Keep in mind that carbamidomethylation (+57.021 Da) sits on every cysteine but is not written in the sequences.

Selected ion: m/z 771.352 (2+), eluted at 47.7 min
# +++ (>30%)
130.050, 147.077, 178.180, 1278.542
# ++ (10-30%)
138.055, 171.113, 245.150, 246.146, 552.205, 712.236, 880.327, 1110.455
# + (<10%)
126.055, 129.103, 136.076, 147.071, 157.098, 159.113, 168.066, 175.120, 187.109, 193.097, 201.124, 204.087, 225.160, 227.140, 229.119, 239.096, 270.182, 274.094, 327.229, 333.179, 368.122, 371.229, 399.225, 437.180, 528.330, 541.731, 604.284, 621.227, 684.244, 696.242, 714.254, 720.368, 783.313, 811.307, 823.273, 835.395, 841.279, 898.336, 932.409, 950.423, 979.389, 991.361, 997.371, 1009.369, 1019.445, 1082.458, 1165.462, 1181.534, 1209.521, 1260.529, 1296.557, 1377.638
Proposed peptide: LGVEPSHDDCVSVQ (confidence 99%)
Formula: C63H100N18O25S; Protein: Hexokinase-1 (Hk1, P17710); Protein's organism: Mus musculus; Observed mass: 1540.689 Da; Termini: one end was not made by the enzyme; Order not shown by the fragments: L1-G2, P5-H7
Marked peaks: y1-NH3+ (130.050) | y1+ (147.077) | b2+ (171.113) | y2-NH3+ (229.119) | y2+ (246.146) | b3+ (270.182) | y3+ (333.179) | int HDD (368.122) | a4+ (371.229) | b4+ (399.225) | int PSHD (437.180) | int PSHDD (552.205) | int PSHDDC (712.236) | b7+ (720.368) | b8+ (835.395) | b9-H2O+ (932.409) | b9+ (950.423) | a10+ (1082.458) | b10+ (1110.455) | a11+ (1181.534) | b11+ (1209.521) | b12-H2O+ (1278.542) | b12+ (1296.557)

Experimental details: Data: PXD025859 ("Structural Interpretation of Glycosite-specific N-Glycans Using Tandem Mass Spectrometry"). Sample conditions: organism: Mus musculus; material: brain; treatment: fucosidase. Digest: trypsin. Spectra were recorded on Orbitrap Fusion Lumos using HCD fragmentation.